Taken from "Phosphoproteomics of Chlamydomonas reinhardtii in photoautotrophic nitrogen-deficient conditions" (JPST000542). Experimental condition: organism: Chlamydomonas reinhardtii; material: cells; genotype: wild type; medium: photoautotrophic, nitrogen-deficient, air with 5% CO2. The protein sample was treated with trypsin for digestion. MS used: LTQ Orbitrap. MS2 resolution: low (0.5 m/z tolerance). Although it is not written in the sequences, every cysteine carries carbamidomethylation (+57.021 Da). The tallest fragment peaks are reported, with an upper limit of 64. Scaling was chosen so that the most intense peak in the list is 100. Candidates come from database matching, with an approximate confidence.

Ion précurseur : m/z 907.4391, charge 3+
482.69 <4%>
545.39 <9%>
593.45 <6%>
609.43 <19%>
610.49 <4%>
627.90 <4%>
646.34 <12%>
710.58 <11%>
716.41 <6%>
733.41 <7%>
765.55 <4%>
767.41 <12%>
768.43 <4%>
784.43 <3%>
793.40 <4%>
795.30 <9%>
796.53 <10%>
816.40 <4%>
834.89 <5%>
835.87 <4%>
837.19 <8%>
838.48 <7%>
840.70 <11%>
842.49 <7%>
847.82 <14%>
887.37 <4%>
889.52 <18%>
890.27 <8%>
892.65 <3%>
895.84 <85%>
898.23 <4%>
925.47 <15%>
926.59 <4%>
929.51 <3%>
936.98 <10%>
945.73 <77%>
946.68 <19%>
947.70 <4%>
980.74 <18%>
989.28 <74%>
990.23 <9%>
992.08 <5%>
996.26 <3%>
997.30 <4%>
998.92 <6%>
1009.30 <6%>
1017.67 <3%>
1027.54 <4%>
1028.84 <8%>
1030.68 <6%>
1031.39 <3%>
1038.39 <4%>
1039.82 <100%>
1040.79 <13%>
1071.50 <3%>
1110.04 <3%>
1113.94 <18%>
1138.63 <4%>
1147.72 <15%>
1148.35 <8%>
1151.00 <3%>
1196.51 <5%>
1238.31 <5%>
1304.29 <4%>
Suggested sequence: LSQSFTS[Phospho]PVSPLAAGSNASAGTPHLSR (0.55); or LSQS[Phospho]FTSPVSPLAAGSNASAGTPHLSR (0.15); or LSQSFTSPVS[Phospho]PLAAGSNASAGTPHLSR (0.10); or LSQSFTSPVSPLAAGS[Phospho]NASAGTPHLSR (0.05)
Precursor neutral mass: 2719.295 Da
Explained peaks for the leading candidate: b5-H2O = 545.39 | y5 = 609.43 | y5 13C = 610.49 | y13²⁺ = 627.90 | b6-H2O = 646.34 | y6 = 710.58 | b7-H3PO4 = 733.41 | y7 = 767.41 | y7 13C = 768.43 | y8 = 838.48 | y18²⁺ = 847.82 | b18-H2O²⁺ = 889.52 | y9 = 925.47 | y9 13C = 926.59 | b9-H3PO4 = 929.51 | y20-NH3²⁺ or y20-H2O²⁺ = 936.98 | y20²⁺ = 945.73 | b9 = 1027.54 | y21²⁺ = 1028.84 | y22-H3PO4²⁺ = 1030.68 | y24-H3PO4²⁺ = 1147.72 | y26²⁺ = 1304.29